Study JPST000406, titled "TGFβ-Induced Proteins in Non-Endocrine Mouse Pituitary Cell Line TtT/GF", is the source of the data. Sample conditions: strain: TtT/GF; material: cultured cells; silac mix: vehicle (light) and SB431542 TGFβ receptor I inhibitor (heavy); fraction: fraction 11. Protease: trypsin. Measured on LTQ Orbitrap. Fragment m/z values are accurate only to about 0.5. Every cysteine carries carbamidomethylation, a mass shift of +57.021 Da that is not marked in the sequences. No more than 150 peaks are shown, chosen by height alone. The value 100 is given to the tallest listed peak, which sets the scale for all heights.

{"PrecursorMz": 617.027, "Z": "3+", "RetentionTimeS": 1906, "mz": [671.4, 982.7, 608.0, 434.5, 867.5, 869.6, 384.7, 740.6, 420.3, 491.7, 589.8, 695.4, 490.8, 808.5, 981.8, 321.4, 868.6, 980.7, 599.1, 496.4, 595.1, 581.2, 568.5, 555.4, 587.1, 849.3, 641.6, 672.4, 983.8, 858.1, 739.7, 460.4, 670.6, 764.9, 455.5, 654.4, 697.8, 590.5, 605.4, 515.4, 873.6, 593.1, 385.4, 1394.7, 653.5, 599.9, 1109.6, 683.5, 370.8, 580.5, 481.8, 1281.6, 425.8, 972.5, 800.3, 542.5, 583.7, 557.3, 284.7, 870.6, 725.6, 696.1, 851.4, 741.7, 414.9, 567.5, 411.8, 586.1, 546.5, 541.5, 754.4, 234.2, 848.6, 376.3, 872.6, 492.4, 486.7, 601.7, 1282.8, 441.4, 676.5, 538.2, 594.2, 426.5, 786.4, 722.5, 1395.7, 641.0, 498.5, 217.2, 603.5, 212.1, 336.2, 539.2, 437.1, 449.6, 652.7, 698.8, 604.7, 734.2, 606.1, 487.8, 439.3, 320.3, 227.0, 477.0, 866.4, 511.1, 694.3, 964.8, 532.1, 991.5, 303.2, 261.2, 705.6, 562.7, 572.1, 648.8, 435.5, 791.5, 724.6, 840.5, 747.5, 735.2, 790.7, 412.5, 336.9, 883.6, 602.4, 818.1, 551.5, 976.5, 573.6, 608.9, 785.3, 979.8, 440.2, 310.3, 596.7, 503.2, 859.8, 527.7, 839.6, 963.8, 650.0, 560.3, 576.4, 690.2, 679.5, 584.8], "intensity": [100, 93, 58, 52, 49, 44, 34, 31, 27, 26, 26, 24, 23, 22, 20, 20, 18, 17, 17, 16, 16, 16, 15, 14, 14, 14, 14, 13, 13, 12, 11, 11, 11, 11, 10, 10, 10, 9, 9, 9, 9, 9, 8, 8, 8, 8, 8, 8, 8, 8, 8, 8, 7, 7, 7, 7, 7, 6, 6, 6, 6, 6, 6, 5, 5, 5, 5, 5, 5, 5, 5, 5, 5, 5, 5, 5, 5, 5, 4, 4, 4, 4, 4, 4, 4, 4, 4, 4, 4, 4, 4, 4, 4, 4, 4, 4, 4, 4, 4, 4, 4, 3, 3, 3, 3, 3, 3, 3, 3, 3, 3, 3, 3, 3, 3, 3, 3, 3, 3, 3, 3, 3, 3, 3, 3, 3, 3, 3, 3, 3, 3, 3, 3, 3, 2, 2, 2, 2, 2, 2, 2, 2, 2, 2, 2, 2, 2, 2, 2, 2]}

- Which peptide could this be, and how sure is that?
  AR[Label:13C(6)]PEPNPVIEGDLK[Label:13C(6)]PAK[Label:13C(6)]
Estimated confidence: high, 99%

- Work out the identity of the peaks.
  321.4 [y3 +PAK[Label:13C(6)]], 455.5 [y4 +K[Label:13C(6)]], 568.5 [y5 +L], 683.5 [y6 +D], 740.6 [y7 +G], 869.6 [y8 +E], 982.7 [y9 +I], 491.7 [y9^2+], 589.8 [y11^2+ +PV], 695.4 [y13^2+ +PN], 808.5 [y15^2+ +PE], 234.2 [b2 +AR[Label:13C(6)]], 460.4 [b4 +PE], 671.4 [b6 +PN], 384.7 [b7^2+ +P], 867.5 [b8 +V], 434.5 [b8^2+], 980.7 [b9 +I], 490.8 [b9^2+], 1109.6 [b10 +E], 555.4 [b10^2+], 641.6 [b12^2+ +GD], 1394.7 [b13 +L], 697.8 [b13^2+], 764.9 [b14^2+ +K[Label:13C(6)]], 849.3 [b16^2+ +PA], 581.2 [y11-H2O^2+], 653.5 [b6-H2O], 654.4 [b6-NH3], 672.4 [b6 M+1], 741.7 [y7 M+1], 868.6 [b8 M+1], 870.6 [y8 M+1], 983.8 [y9 M+1], 1395.7 [b13 M+1]

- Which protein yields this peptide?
  NADH dehydrogenase [ubiquinone] 1 alpha subcomplex subunit 8 (Ndufa8, Q9DCJ5), residues 146 to 162.